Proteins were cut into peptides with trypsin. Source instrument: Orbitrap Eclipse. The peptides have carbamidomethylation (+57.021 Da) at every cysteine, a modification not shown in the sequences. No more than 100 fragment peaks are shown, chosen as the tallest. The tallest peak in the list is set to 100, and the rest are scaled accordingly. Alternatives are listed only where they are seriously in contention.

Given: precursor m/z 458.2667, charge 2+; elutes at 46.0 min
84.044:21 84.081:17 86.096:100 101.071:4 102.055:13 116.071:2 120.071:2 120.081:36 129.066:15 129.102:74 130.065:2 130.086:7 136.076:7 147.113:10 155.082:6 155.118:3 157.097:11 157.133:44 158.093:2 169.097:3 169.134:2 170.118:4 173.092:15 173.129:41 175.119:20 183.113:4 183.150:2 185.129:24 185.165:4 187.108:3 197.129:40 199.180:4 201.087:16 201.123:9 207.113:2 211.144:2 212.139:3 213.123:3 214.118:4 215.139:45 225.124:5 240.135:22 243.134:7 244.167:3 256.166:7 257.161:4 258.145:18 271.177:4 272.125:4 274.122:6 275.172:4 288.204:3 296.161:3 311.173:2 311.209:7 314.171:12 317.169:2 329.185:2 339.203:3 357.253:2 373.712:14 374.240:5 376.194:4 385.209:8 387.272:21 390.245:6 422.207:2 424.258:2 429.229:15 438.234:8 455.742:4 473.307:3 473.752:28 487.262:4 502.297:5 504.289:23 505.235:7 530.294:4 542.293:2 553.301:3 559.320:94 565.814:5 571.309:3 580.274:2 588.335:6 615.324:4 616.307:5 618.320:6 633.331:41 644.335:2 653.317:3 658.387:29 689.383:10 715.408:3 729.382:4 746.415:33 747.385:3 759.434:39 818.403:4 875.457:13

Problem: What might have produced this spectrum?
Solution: GVTVGDVIR
Confidence in the match: high

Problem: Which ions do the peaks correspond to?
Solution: imm. L/I at 86.096, y5 at 559.320, a2 at 129.102, y7 at 759.434, y6 at 658.387, b3-H2O at 240.135, y3 at 387.272, y1 at 175.119, b3 at 258.145, b2 at 157.097, int GDVI at 385.209, y4 at 502.297, int VGD at 272.125, y2-NH3 at 271.177, b4-H2O at 339.203, y2 at 288.204, y5-NH3 at 542.293, y1-NH3 at 158.093